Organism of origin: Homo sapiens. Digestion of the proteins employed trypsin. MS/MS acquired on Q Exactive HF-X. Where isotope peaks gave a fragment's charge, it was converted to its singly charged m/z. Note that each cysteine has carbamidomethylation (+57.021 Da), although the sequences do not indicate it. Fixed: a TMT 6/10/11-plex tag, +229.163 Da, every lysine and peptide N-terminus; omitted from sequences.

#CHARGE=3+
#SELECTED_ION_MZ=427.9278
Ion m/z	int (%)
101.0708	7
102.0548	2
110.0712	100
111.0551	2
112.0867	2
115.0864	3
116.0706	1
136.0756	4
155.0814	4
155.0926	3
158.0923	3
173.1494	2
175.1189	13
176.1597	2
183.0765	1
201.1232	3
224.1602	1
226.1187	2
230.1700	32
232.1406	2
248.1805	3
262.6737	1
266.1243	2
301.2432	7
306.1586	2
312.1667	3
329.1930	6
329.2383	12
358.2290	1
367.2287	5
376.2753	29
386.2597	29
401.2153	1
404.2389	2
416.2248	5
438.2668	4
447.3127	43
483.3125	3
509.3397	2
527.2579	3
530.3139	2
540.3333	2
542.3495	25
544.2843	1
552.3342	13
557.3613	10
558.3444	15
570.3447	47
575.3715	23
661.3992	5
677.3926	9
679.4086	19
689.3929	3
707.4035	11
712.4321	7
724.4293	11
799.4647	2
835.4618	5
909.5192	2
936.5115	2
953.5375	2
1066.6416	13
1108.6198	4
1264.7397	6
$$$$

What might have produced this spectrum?
VGPSHQAK
Confidence: very strong

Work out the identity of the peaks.
y1 = 376.2753, y2 = 447.3127, y2^2+ = 224.1602, y3 = 575.3715, y4 = 712.4321, y5 = 799.4647, y7 = 953.5375, b1 = 329.2383, b2 = 386.2597, b3 = 483.3125, b4 = 570.3447, b5 = 707.4035, b6 = 835.4618, y3-H2O = 557.3613, y3-NH3 = 558.3444, y7-NH3 = 936.5115, b4-H2O = 552.3342, b5-H2O = 689.3929, a1 = 301.2432, a4 = 542.3495, a5 = 679.4086, internal GP = 155.0814, internal HQ = 266.1243, imm(Q) = 101.0708, imm(H) = 110.0712, whole tag = 230.1700

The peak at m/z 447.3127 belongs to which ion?
The peak at m/z 447.3127 comes from y2, that is, the last 2 residues (AK), charge 1+.

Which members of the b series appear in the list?
b1, b2, b3, b4, b5 and b6.

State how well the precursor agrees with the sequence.
A theoretical m/z of 427.9275 puts the error at +0.7 ppm.

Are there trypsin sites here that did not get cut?
No site was missed.